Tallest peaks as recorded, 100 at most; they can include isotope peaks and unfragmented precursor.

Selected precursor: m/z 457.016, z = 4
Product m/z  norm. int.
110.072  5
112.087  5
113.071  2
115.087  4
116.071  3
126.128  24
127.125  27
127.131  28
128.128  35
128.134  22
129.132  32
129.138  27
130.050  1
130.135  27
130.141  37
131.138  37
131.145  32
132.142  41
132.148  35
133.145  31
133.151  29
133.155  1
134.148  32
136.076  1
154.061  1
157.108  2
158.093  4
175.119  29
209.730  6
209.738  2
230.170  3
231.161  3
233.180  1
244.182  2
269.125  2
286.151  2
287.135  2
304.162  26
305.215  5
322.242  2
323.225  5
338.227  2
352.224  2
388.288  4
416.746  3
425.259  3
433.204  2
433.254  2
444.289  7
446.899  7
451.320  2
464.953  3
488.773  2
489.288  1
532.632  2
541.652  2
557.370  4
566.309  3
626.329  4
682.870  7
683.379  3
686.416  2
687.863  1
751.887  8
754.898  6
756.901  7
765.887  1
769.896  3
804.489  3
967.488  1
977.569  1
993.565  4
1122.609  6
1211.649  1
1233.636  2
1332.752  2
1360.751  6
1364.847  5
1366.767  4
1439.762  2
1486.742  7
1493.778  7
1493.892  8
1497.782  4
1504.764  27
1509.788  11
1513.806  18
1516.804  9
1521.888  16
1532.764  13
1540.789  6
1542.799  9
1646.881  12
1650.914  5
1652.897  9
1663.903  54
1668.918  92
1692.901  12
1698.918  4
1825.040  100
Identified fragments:
175.119	y1 +R
304.162	y2 +E
433.204	y3 +E
433.254	y4^2 +K(tmtpro)
993.565	y5 +Q
1122.609	y6 +E
626.329	y7^2 +E
682.870	y8^2 +I
231.161	b1^2 +(tmtpro)-R
352.224	b3^2 +IE
416.746	b4^2 +E
464.953	b6^3 +QK(tmtpro)
1521.888	b7 +E
157.108	y1-18
158.093	y1-17
286.151	y2-18
287.135	y2-17
488.773	y5-17^2
1233.636	y7-18
557.370	b2-17
686.416	b3-17
1493.892	a7
1825.040	precursor
112.087	Imm-R-17
305.215	whole tag
126.128	reporter ion
127.125	reporter ion
127.131	reporter ion
128.128	reporter ion
128.134	reporter ion
129.132	reporter ion
129.138	reporter ion
130.135	reporter ion
130.141	reporter ion
131.138	reporter ion
131.145	reporter ion
132.142	reporter ion
132.148	reporter ion
133.145	reporter ion
133.151	reporter ion
133.155	reporter ion
134.148	reporter ion
First choice: (tmtpro)-RIEEQK(tmtpro)EER (high)
Chemical formula: C65[13C]14H135N19[15N]4O25
Calculated monoisotopic mass: 1824.0351 Da
Explained intensity: 63%
Bond coverage: 8 of 8
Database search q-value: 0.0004
From protein: non-specific serine/threonine protein kinase (MINK1, A0A9F5N4D2)
Location: 341-349
Protein's organism: Python bivittatus
Precursor neutral mass: 1824.035 Da
Order not shown by the fragments: none

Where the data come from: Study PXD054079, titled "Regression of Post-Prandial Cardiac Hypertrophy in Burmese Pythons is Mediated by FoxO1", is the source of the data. The sample material stems from Python bivittatus. Conditions of this sample: material: heart ventricle tissue; mixed: pooled feeding timepoints (TMT multiplex). The digesting enzyme was trypsin. Instrument used: Q Exactive HF-X. Fragment m/z values are singly charged equivalents where a charge could be assigned, and as recorded otherwise.